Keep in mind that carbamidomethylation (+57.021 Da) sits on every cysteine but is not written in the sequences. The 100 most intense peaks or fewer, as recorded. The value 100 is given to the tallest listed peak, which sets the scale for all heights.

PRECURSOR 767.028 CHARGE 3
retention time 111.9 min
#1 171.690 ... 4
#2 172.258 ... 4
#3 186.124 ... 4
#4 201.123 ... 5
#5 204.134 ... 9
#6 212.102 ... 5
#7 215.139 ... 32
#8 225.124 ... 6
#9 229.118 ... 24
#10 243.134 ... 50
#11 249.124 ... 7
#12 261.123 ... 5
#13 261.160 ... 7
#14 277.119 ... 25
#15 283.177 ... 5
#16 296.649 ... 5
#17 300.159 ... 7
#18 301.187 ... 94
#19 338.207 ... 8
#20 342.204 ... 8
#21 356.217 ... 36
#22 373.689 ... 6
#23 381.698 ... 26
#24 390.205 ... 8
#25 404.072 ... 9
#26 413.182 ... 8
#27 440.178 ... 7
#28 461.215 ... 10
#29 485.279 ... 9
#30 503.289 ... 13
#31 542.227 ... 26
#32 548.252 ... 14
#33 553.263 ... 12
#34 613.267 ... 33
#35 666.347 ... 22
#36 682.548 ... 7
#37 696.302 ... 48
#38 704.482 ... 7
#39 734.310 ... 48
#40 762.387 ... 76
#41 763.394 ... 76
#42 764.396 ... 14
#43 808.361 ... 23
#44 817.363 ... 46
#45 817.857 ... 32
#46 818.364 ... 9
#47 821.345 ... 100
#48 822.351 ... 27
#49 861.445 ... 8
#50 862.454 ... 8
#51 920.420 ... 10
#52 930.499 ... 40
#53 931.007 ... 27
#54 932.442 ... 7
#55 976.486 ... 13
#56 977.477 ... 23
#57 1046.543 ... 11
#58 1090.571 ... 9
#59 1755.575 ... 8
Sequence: ELLFYPPSMEATVSGESCPGK (0.99)
Modifications: only the fixed ones | Elemental formula: C101H155N23O34S2 | Monoisotopic mass: 2298.0548 Da | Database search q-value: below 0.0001 | Species: Mus musculus | Neutral mass: 2298.062 Da | Residues the ladder does not order: E1-L2, P7-T12, G15-E16, G20-K21
Assignments:
186.124 y2-H2O
201.123 int(TV)
204.134 y2
215.139 a2
225.124 b2-H2O
243.134 b2
261.123 int(YP)
261.160 int(LF)
283.177 y3-H2O
301.187 y3
338.207 b3-H2O
356.217 b3
413.182 int(PPSM)
461.215 y4
485.279 b4-H2O
503.289 b4
542.227 int(PPSME)
548.252 y5
613.267 int(PPSMEA)
666.347 b5
734.310 y7
763.394 b6
764.396 b6 13C
808.361 y16-H2O^2
817.363 y16^2
821.345 y8
822.351 y8 13C
920.420 y9

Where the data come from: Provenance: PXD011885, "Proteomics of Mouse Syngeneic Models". Material from Mus musculus was analysed. Protein cleavage by trypsin. Fragment spectra were generated by HCD and measured on Q Exactive.